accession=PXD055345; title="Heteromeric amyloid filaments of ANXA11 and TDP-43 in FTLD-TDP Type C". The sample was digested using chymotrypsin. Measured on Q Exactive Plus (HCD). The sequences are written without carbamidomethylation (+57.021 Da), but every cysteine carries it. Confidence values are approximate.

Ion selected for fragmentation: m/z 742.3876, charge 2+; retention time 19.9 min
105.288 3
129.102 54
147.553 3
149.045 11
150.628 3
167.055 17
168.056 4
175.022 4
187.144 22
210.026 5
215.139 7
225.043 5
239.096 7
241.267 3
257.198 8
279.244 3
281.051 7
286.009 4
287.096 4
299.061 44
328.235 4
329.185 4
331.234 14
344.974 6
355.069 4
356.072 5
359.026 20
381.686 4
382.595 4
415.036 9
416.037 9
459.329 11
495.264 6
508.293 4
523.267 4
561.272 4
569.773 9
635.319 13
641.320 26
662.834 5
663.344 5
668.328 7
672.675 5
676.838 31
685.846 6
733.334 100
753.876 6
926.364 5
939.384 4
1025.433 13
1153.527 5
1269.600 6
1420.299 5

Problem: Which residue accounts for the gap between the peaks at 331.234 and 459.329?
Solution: With a residue mass of 128.095, lysine (K) matches the gap of 128.095.

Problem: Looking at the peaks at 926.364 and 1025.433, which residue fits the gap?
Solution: Observed difference: 99.069. Matching residue: valine (V). Residue mass: 99.068.

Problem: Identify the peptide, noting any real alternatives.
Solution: TINGHNCEVKKAL
Chance of being right: 0.99
Close rivals: none close

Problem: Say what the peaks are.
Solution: 187.144 = a2, 215.139 = b2, 328.235 = internal KKA, 329.185 = b3, 331.234 = y3, 459.329 = y4, 495.264 = a5, 523.267 = b5, 635.319 = y11++, 641.320 = b11++, 668.328 = b12-NH3++, 676.838 = b12++, 926.364 = b8, 1025.433 = b9, 1153.527 = b10

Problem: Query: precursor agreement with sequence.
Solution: With a calculated m/z of 742.3879, the error comes to -0.4 ppm.